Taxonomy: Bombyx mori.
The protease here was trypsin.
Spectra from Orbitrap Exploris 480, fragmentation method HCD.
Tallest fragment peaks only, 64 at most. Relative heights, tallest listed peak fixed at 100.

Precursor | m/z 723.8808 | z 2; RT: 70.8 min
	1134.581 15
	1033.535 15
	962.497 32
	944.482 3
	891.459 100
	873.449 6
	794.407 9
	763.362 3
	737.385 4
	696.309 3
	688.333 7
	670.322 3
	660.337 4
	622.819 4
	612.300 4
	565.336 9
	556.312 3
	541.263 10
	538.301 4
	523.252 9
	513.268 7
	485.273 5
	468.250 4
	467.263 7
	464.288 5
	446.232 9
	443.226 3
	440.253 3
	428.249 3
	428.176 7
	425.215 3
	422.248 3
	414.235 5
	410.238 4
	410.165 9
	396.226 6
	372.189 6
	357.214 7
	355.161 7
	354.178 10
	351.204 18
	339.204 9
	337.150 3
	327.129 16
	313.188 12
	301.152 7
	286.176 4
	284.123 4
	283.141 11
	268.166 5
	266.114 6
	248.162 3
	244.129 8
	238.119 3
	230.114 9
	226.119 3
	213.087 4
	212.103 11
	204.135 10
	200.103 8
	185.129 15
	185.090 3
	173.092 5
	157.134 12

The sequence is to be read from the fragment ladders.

At charge 2+, a precursor m/z of 723.8808 gives a neutral mass of 1445.747 Da.

From a start of water plus a proton (19.018), the y ions read from the C-terminal end:
y2 204.135: +185.117 = a gap consistent with G + K
y3 351.204: +147.069 = F
y4 464.288: +113.084 = L/I
y5 565.336: +101.048 = T
y7 737.385: +172.049 = a gap consistent with D + G
y8 794.407: +57.022 = G
y9 891.459: +97.052 = P
y10 962.497: +71.038 = A
y11 1033.535: +71.038 = A
y12 1134.581: +101.046 = T
Remainder from the last y ion to MH+: 312.17 = a stretch of undetermined residues

The b-ion series, read from the N-terminus, with a start of 1.007 (one proton):
b2 185.129: +184.122 = a gap consistent with A + L/I
b3 313.188: +128.059 = Q
b4 414.235: +101.047 = T
b5 485.273: +71.038 = A
b6 556.312: +71.039 = A

Sequence with mass gaps: [184.122]QTAAPG[172.049]TLF[185.117]. I and L are not distinguished.

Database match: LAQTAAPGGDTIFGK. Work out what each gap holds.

184.122: LA, 184.121 by calculation
172.049: GD, 172.048 by calculation
185.117: GK, 185.116 by calculation
Its calculated mass is 1445.751 Da, and the precursor gives 1445.747.

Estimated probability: 99%
Ion assignments: a_2 157.134, internal TA 173.092, b_2 185.129, internal AQ 200.103, y_2 204.135, internal PGG 212.103, internal APG 226.119, internal QT 230.114, internal TAA 244.129, internal APGG 283.141, internal AQT 301.152, b_3 313.188, internal PGGD 327.129, y_3 351.204, internal AQTA 372.189, b_4-H2O 396.226, b_4 414.235, internal PGGDT 428.176, y_9^2 446.232, y_4 464.288, b_5-H2O 467.263, b_5-NH3 468.250, b_5 485.273, b_6-H2O 538.301, internal PGGDTI 541.263, b_6 556.312, y_5 565.336, y_13-H2O^2 622.819, y_7 737.385, y_8 794.407, y_9-H2O 873.449, y_9 891.459, y_10-H2O 944.482, y_10 962.497, y_11 1033.535, y_12 1134.581